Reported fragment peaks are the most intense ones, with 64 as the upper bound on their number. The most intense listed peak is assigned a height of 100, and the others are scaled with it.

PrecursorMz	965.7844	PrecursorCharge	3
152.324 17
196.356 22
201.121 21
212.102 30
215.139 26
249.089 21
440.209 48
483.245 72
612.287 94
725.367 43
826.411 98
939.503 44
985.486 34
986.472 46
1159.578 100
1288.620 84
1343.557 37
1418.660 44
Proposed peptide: LGTM[Oxidation]GEYGTPNIDIEEGYITIEHNGR
Reliability: 90%
Next best: none in contention
Modifications: oxidation on M4
Chemical formula: C124H191N33O45S
Theoretical neutral mass: 2894.3393 Da
Matched intensity: 73%
Residues the ladder does not order: L1-T9, P10-E15, G17-Y18, H23-R26
Peaks accounted for: {"212.102": "internal PN", "215.139": "internal IT", "249.089": "internal TM[Oxidation]", "483.245": "y4", "612.287": "y5", "725.367": "y6", "826.411": "y7", "939.503": "y8", "985.486": "y17^2", "1159.578": "y10", "1288.620": "y11"}

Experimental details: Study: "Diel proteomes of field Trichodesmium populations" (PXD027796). Recorded for this sample: organism: Trichodesmium; material: colonies of mixed morphology; setting: open ocean surface, subtropical Atlantic; extract: SDS protein extract, tryptic digest. Protein digestion was performed with trypsin. The instrument in this experiment was Q Exactive HF.